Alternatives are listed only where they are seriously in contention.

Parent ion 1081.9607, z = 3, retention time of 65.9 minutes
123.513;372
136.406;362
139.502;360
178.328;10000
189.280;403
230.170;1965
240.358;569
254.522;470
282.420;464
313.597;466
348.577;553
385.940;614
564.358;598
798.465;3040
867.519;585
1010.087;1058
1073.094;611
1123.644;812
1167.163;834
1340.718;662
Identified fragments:
* 798.465 = y5
* 230.170 = whole tag
* 1010.087 = b16^2
* 1167.163 = b20^2
* 1123.644 = b19^2
* 1340.718 = y11
* 564.358 = y3
* 867.519 = b13^2
Putative peptide: TTTGNK[TMT6plex]VFGALK[TMT6plex]GAVDGGLSIPHSTK[TMT6plex] (probable)
Modified residues: a TMT 6/10/11-plex tag on K6, a TMT 6/10/11-plex tag on K12 and a TMT 6/10/11-plex tag on K26
Chemical formula: C136[13C]12H246N35[15N]3O42
Theoretical neutral mass: 3242.8595 Da
Precursor error: +0.2 ppm
Explained intensity: 39%
Source protein: Large ribosomal subunit protein uL18 (RPL5, P46777)

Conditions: Source organism: Homo sapiens. Sample conditions: material: cultured cells. Enzyme: trypsin. Instrument = Orbitrap Fusion Lumos; fragmentation = HCD.